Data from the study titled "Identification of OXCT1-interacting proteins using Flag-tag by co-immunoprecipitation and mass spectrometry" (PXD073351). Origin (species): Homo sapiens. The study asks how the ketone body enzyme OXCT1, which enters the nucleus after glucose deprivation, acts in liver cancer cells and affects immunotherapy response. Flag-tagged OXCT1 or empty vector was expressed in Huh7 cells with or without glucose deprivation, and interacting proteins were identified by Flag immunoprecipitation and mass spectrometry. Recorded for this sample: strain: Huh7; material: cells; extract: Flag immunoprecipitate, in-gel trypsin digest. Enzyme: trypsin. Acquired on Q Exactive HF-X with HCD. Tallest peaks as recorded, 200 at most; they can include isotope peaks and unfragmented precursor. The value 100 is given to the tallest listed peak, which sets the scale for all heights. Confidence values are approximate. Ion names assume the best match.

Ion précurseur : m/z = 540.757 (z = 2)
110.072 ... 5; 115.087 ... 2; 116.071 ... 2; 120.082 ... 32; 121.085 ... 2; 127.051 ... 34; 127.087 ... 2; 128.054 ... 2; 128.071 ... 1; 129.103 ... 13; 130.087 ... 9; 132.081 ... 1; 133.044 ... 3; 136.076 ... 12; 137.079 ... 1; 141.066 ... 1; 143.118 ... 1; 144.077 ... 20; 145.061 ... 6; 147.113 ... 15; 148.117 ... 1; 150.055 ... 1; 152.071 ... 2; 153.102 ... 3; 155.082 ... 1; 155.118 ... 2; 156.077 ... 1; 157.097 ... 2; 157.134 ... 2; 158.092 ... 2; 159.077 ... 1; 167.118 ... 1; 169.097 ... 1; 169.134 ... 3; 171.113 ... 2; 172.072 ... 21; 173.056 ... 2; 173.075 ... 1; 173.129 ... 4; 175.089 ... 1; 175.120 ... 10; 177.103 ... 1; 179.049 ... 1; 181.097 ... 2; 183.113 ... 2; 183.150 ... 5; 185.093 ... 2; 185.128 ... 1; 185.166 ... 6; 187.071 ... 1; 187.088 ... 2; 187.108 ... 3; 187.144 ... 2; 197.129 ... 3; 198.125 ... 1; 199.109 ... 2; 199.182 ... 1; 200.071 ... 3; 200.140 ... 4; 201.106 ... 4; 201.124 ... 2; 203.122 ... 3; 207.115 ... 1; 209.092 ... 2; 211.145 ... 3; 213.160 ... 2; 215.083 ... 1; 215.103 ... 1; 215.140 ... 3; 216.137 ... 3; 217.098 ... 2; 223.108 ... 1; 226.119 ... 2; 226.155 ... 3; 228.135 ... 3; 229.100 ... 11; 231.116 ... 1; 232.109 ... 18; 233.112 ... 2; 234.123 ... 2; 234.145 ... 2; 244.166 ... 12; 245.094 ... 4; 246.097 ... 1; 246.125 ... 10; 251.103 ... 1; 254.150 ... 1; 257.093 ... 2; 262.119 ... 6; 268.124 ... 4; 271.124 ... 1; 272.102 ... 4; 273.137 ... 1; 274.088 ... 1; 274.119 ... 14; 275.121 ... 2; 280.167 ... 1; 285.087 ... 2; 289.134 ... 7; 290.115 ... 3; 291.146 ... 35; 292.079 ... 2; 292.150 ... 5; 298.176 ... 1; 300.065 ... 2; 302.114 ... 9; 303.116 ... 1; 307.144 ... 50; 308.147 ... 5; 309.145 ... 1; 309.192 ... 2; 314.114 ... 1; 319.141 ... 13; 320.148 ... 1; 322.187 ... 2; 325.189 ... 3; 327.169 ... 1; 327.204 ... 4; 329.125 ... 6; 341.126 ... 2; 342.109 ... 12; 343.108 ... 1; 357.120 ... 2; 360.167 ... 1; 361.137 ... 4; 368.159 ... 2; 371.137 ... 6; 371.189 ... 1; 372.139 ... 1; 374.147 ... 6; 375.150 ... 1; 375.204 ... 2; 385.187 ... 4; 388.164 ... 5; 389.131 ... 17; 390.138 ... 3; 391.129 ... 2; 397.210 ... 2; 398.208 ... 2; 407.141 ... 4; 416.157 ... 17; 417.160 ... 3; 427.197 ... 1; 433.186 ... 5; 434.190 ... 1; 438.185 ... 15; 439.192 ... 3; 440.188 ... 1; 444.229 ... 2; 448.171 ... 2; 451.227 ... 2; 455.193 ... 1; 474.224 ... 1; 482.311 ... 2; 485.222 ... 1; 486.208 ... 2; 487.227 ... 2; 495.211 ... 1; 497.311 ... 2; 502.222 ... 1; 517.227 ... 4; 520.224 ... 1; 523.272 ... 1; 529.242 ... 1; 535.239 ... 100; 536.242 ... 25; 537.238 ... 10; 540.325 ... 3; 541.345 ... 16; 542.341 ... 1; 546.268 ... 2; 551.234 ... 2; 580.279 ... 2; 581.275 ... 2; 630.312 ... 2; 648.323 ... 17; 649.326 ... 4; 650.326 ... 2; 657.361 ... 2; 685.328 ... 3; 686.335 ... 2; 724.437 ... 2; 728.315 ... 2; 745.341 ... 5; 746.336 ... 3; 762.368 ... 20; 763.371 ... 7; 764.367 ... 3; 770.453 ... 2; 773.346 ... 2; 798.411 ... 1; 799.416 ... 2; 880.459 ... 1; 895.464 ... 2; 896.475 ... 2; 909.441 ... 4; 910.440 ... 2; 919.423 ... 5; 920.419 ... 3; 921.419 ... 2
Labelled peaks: y1 +K at 147.113, y2 +C(+57.02) at 307.144, y3 +M at 438.185, y4 +P at 535.239, y4^2+ at 268.124, y5 +L at 648.323, y6 +N at 762.368, y7 +F at 909.441, b1 +(+57.02)-N at 172.072, b2 +F at 319.141, b3 +N at 433.186, b4 +L at 546.268, y1-18 at 129.103, y1-17 at 130.087, y2-18 at 289.134, y2-17 at 290.115, y4-18 at 517.227, y6-17 at 745.341, b2-17 at 302.114, b3-17 at 416.157, b4-17 at 529.242, a1 at 144.077, a2 at 291.146, LP-28 internal at 183.150, NL-28 internal at 200.140, PM-28 internal at 201.106, LP internal at 211.145, NL internal at 228.135, PM internal at 229.100, FN-28 internal at 234.123, FN internal at 262.119, MC(+57.02) internal at 292.079, NLP internal at 325.189, FNL internal at 375.204, PMC(+57.02) internal at 389.131, imm(F) at 120.082, imm(C(cam)) at 133.044, imm(F) 13C at 121.085, y1 13C at 148.117, b1 13C at 173.075, a2 13C at 292.150, b2-17 13C at 303.116, y2 13C at 308.147, b2 13C at 320.148, PMC(+57.02) internal 13C at 390.138, b3-17 13C at 417.160, b3 13C at 434.190, y3 13C at 439.192, y4 13C at 536.242, y5 13C at 649.326, y5 13C2 at 650.326, y6 13C at 763.371, y6 13C2 at 764.367, y7 13C at 910.440
Best match: (+57.02)-NFNLPMC(+57.02)K
Reliability: 0.85
Alternatives: something unlisted [0.15]
From protein: Succinyl-CoA:3-ketoacid coenzyme A transferase 1, mitochondrial (OXCT1, P55809) | Position in protein: 229-236 | Taxon: Homo sapiens | Order not shown by the fragments: none